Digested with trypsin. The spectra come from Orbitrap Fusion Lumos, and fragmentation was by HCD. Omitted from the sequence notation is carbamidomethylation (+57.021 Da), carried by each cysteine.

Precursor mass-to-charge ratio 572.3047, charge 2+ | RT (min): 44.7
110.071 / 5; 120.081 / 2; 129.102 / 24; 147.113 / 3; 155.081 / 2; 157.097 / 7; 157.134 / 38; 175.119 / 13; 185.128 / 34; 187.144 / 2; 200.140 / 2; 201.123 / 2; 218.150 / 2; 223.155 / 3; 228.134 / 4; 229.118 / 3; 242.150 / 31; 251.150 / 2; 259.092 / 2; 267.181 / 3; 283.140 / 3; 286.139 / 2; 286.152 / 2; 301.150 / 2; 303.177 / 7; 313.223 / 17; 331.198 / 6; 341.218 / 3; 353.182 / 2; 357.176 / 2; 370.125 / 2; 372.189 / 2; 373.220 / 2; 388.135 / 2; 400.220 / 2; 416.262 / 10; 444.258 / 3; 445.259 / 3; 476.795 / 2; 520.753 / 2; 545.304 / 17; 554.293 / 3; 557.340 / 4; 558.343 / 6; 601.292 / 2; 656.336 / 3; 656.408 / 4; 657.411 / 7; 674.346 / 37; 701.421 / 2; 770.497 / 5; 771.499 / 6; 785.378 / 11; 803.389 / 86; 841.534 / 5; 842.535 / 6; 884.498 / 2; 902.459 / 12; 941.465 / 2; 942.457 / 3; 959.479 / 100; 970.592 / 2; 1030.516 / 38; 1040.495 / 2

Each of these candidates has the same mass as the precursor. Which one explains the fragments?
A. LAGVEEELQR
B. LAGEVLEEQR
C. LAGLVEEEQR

It's A: LAGVEEELQR. Per candidate, the matched b and y ions number 12 for A, 8 for B and 7 for C.

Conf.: confident
Fragment assignments: [(129.102, "int(GV-CO)"), (157.097, "int(GV)"), (157.134, "a2"), (175.119, "y1"), (185.128, "b2"), (201.123, "int(VE-CO)"), (228.134, "int(AGV)"), (229.118, "int(VE)"), (242.150, "b3"), (259.092, "int(EE)"), (286.139, "int(GVE)"), (286.152, "y2-NH3"), (303.177, "y2"), (313.223, "a4"), (341.218, "b4"), (357.176, "int(AGVE)"), (370.125, "int(EEE-H2O)"), (388.135, "int(EEE)"), (416.262, "y3"), (545.304, "y4"), (656.336, "y5-H2O"), (674.346, "y5"), (785.378, "y6-H2O"), (803.389, "y6"), (902.459, "y7"), (941.465, "y8-H2O"), (942.457, "y8-NH3"), (959.479, "y8"), (1030.516, "y9")]
Probably mixed in: ATQALVLAPTR (2+, m/z 570.84): b3 301.150, b4 372.189, y3 373.220, y4 444.258, y5 557.340, y6 656.408